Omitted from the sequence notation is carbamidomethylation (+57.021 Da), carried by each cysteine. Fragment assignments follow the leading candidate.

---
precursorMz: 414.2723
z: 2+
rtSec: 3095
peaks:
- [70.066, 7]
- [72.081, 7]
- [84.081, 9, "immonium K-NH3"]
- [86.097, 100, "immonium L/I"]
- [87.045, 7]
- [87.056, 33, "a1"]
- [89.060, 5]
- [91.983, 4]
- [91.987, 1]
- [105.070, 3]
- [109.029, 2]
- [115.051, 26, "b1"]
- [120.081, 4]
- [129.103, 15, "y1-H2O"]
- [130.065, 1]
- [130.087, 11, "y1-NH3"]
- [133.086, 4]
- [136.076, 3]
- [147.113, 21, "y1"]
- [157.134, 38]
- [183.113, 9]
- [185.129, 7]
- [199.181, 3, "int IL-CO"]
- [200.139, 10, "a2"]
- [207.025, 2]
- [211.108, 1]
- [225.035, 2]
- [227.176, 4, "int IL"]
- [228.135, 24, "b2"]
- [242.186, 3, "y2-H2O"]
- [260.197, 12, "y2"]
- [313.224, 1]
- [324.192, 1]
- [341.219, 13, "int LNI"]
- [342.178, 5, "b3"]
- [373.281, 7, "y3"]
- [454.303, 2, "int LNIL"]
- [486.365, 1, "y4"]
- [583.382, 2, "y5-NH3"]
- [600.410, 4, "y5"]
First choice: [Carbamyl]-ALNILLK (confidence 85%)
Chemical formula: C38H70N10O10 | Monoisotopic mass: 826.5276 Da | Precursor error: +2.9 ppm | Organism: Vibrio anguillarum | Measured neutral mass: 826.530 Da

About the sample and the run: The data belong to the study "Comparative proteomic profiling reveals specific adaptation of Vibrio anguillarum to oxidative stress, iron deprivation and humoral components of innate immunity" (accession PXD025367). Source species: Vibrio anguillarum. The proteins had been digested by trypsin. Spectra were acquired by HCD fragmentation; the instrument was Q Exactive.